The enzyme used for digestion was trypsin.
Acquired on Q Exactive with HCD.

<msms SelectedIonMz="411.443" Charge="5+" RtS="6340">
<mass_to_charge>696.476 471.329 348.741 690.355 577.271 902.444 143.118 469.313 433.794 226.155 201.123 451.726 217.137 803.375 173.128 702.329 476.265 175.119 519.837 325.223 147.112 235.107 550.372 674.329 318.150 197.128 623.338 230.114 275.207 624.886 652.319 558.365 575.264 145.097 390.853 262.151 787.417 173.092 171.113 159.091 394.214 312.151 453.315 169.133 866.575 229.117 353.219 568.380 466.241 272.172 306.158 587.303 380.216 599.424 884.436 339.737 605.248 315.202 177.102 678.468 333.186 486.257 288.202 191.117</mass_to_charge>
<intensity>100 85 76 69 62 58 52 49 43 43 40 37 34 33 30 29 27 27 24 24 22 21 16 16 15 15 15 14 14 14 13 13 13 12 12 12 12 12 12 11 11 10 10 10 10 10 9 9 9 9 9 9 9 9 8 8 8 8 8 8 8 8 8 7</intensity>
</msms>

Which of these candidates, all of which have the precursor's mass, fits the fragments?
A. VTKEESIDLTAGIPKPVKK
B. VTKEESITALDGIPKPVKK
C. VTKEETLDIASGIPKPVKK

Answer: A

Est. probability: 0.99
Assignments:
696.476 y6
471.329 y4
348.741 y6++
902.444 b8
143.118 GI-CO internal
469.313 y9++
433.794 y8++
226.155 PK internal
201.123 b2
451.726 b8++
173.128 a2
519.837 y10++
325.223 KPV internal
147.112 y1
550.372 PKPVK internal
674.329 b6
197.128 PV internal
230.114 TAG internal
275.207 y2
624.886 y12-H2O++
145.097 TA-CO internal
787.417 b7
173.092 TA internal
171.113 GI internal
394.214 b7++
453.315 y4-H2O
169.133 PV-CO internal
866.575 y8
229.117 ID internal
587.303 b5
599.424 y5
884.436 b8-H2O